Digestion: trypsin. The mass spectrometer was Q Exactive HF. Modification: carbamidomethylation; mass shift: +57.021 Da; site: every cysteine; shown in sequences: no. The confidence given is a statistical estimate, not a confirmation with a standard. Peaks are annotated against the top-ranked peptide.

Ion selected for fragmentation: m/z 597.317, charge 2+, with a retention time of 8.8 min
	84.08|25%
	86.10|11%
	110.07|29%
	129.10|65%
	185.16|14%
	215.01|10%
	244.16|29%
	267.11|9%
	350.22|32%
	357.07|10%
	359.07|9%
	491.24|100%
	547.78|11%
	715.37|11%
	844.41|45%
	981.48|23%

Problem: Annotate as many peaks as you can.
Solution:
- 84.08: immonium K-NH3
- 86.10: immonium L/I
- 110.07: immonium H
- 129.10: y1-H2O
- 185.16: a2
- 244.16: y2
- 267.11: HE internal
- 350.22: b3
- 491.24: y9++
- 547.78: y10++
- 715.37: y7
- 844.41: y8
- 981.48: y9

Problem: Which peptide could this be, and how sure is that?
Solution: VIHETQGANPK - 0.99

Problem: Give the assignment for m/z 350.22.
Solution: Ion: b3. m/z: 350.22. Corresponds to the first 3 residues (VIH), charge 1+.

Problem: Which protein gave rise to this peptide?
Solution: Dicer-2 (A0A7M7Q6R1), residues 1551 to 1561.